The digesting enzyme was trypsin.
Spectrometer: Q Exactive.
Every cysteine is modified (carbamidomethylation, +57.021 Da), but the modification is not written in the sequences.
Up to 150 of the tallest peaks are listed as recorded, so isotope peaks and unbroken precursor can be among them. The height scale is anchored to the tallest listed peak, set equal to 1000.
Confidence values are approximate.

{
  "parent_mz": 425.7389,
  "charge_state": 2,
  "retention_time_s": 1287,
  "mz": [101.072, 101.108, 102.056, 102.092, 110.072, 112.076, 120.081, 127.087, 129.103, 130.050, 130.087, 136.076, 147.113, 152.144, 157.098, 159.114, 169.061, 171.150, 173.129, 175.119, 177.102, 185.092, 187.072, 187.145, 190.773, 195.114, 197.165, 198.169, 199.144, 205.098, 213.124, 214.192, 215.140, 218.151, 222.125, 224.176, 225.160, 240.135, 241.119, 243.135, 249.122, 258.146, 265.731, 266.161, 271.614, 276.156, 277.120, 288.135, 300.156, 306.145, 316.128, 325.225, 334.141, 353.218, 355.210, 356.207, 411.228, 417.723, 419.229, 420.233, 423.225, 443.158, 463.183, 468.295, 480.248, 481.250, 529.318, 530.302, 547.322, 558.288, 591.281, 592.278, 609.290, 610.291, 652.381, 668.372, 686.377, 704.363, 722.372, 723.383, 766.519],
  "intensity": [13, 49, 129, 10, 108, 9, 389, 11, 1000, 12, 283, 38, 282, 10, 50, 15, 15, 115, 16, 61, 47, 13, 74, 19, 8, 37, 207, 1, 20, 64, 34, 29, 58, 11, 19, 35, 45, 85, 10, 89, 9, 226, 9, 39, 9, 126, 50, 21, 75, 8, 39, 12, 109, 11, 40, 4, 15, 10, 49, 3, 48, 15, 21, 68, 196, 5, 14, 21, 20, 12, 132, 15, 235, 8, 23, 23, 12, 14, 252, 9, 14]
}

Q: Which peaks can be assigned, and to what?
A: y1 (147.113), y2 (276.156), y3 (423.225), y4 (480.248), y5 (609.290), y6 (722.372), b6 (704.363), y1-18 (129.103), y1-17 (130.087), y2-18 (258.146), y5-18 (591.281), b2-18 (224.176), b2-17 (225.160), b3-18 (353.218), b4-17 (411.228), b5-17 (558.288), a1 (101.108), a2 (214.192), internal-EG-18 (169.061), internal-GF-28 (177.102), internal-EG (187.072), internal-GF (205.098), internal-IE-28 (215.140), internal-IE (243.135), internal-FE-28 (249.122), internal-FE (277.120), internal-IEG (300.156), internal-EGF-18 (316.128), internal-EGF (334.141), internal-EGFE (463.183), imm E (102.056), imm F (120.081), y4 13C (481.250), y5 13C (610.291)

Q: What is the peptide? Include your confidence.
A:
1. KIEGFEK, probability 98%